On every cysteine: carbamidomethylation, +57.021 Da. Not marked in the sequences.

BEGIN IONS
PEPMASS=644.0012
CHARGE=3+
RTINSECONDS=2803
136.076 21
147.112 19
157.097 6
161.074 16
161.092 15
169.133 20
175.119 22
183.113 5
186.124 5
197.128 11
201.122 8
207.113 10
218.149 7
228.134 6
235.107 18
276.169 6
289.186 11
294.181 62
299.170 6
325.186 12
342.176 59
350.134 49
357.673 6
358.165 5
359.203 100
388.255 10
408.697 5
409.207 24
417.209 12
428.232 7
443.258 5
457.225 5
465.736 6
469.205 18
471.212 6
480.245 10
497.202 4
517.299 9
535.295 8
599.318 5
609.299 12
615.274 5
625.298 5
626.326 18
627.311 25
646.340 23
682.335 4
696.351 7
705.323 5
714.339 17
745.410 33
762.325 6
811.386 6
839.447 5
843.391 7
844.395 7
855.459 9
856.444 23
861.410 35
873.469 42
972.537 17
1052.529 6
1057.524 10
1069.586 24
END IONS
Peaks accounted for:
mz,ion
147.112,y1
218.149,y2
289.186,y3
388.255,y4
517.299,y5
646.340,y6
745.410,y7
873.469,y8
972.537,y9
1069.586,y10
535.295,y10²⁺
157.097,b2
599.318,b6
714.339,b7
357.673,b7²⁺
861.410,b8
1057.524,b10
201.122,y2-NH3
855.459,y8-H2O
856.444,y8-NH3
428.232,y8-H2O²⁺
843.391,b8-H2O
325.186,internal PVQ
457.225,internal VEEV
682.335,internal PVQVEE
844.395,b8-H2O+i
Interpretation: VGKEGQDFPVQVEEVAAK 99%
Calculated monoisotopic mass: 1928.9844 Da; Cleavages seen: 13 of 17; Protein: Obscurin (Obscn, A2AAJ9); Location: 2226-2243; Order not fixed by the main ion series: V1-G2, K3-Q6

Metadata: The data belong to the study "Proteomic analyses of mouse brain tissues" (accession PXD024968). The sample was obtained from Mus musculus. Tissue proteins run briefly into an SDS-PAGE gel, single band excised, trypsin digested; label-free shotgun LC-MS/MS on a Q Exactive HF; Mascot search against mouse SwissProt. Digestion of the proteins employed trypsin. Which instrument and fragmentation? Q Exactive HF and HCD.